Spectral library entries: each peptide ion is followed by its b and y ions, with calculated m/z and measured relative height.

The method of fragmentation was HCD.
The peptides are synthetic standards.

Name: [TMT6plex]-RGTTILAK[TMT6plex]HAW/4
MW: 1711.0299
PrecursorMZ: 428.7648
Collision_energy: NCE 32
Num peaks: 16
205.0972 10 y1
276.1343 5 y2
323.1977 2 b4++
379.7397 7 b5++
413.1932 1 y3
433.9553 100 b8+++
436.2818 11 b6++
471.8003 14 b7++
477.7898 1 y6++
479.6416 18 b9+++
503.3206 4 b10+++
650.4293 24 b8++
758.4722 3 b5
770.4510 1 y4
871.5563 1 b6
942.5934 1 b7

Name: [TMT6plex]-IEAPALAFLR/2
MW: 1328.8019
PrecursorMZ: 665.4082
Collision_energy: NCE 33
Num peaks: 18
175.1190 77 y1
288.2030 7 y2
343.2543 55 b1
435.2714 6 y3
472.2969 73 b2
506.3085 5 y4
543.3340 58 b3
619.3926 4 y5
640.3867 2 b4
690.4297 3 y6
711.4238 63 b5
787.4825 66 y7
824.5079 50 b6
858.5196 80 y8
895.5450 87 b7
987.5622 100 y9
1042.6134 50 b8
1155.6975 25 b9

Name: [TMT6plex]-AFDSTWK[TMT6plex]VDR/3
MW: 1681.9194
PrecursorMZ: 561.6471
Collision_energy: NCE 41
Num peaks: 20
175.1190 100 y1
290.1459 6 y2
301.2073 23 b1
373.7397 3 y4++
389.2143 6 y3
448.2757 13 b2
466.7794 3 y5++
517.3032 3 y6++
560.8193 26 y7++
563.3027 50 b3
618.3327 2 y8++
647.8635 12 b7++
650.3347 15 b4
691.8669 5 y9++
697.3976 2 b8++
751.3824 15 b5
754.9111 15 b9++
932.5515 3 y5
937.4617 5 b6
1235.6582 4 y8

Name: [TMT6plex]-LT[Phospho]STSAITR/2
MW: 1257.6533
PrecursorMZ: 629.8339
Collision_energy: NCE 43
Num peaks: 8
175.1190 100 y1
276.1666 16 y2
343.2543 36 b1
389.2507 7 y3
460.2878 7 y4
547.3198 11 y5
648.3675 8 y6
735.3995 31 y7

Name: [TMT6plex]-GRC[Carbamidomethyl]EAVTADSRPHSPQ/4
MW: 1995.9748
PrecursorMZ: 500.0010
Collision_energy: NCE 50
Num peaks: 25
147.0764 87 y1
222.1500 18 b2++
244.1292 100 y2
283.1401 7 y5++
287.1917 7 b1
302.1653 12 b3++
331.1612 4 y3
366.6866 77 b4++
402.2052 46 b5++
443.2928 11 b2
451.7394 26 b6++
478.2437 17 b11+++
502.2632 26 b7++
510.5946 2 b12+++
537.7818 12 b8++
548.2625 6 y10++
565.2729 13 y5
595.2953 60 b9++
638.8113 8 b10++
732.3660 8 b4
803.4031 9 b5
808.4060 2 y7
902.4716 4 b6
1003.5192 2 b7
1189.5833 4 b9

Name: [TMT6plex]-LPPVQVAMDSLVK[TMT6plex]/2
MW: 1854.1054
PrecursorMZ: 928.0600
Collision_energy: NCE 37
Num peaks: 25
343.2543 62 b1
376.2757 32 y1
440.3070 7 b2
475.3441 14 y2
588.4282 6 y3
636.4282 4 b4
675.4603 28 y4
708.4101 2 y11++
756.9365 100 y12++
764.4868 7 b5
790.4872 10 y5
863.5552 4 b6
921.5276 13 y6
934.5923 2 b7
992.5648 24 y7
1065.6328 1 b8
1091.6332 12 y8
1180.6598 4 b9
1219.6918 9 y9
1267.6918 2 b10
1318.7601 4 y10
1380.7759 2 b11
1415.8130 8 y11
1479.8442 2 b12
1512.8657 33 y12

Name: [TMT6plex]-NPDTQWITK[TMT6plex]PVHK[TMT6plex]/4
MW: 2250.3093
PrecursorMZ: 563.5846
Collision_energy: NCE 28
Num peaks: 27
257.1710 14 y2++
306.7052 1 y3++
344.2131 16 b1
355.2315 23 y4++
356.2428 4 y5+++
376.2757 11 y1
389.9253 5 y6+++
427.6200 8 y7+++
489.6465 14 y8+++
513.3347 19 y2
532.3326 4 y9+++
533.8605 19 y5++
556.2928 29 b3
566.0152 6 y10+++
584.3843 100 y6++
612.4031 4 y3
636.7084 1 y12+++
640.9264 54 y7++
657.3405 14 b4
709.4558 45 y4
733.9660 36 y8++
771.9377 12 b9++
785.3991 48 b5
797.9953 2 y9++
869.9982 3 b11++
971.4784 13 b6
1084.5625 1 b7